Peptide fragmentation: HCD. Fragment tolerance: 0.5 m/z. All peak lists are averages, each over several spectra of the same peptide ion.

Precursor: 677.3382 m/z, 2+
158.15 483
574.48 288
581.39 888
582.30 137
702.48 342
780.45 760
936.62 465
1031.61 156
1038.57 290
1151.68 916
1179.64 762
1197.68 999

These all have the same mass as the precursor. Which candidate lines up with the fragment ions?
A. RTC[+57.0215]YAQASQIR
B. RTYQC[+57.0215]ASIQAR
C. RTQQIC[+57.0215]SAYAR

A. Looking at matched b and y ions, we get 7 for A, 4 for B and 2 for C.

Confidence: very high
Peak identities: y1-NH3 158.15; y5 574.48; b4 581.39; b4 13C 582.30; y6 702.48; b6 780.45; y8 936.62; a9 1038.57; a10 1151.68; b10 1179.64; y10 1197.68